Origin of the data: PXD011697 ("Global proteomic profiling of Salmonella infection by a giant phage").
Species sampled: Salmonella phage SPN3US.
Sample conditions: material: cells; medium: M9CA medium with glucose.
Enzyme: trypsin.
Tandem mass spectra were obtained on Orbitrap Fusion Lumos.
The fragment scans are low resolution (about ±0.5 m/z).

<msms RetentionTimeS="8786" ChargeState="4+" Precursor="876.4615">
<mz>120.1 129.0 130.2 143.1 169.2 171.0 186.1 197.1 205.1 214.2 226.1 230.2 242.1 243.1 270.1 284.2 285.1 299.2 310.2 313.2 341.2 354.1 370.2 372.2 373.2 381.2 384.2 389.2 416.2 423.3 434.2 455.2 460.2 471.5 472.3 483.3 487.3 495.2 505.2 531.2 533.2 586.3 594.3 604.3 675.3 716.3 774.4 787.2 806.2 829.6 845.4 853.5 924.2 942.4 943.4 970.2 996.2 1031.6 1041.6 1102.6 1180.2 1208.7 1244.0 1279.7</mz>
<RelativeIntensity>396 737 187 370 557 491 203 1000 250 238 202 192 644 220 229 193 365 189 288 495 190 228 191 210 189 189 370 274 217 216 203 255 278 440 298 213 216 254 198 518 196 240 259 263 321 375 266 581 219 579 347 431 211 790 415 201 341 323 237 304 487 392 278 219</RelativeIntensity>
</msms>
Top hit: FGVSAAAAVAVAAGPAEAAEEKTEFDVILK[+58.0055]AAGANK
How sure: very low
Labelled peaks: imm(F) at 120.1, y1-H2O+ at 129.0, b2+ at 205.1, y4-NH3+ at 372.2, y4+ at 389.2, a5+ at 434.2, y5+ at 460.2, a6+ at 505.2, y6+ at 531.2, b6+ at 533.2, b7-H2O+ at 586.3, b7+ at 604.3, b8+ at 675.3, b9+ at 774.4, b10+ at 845.4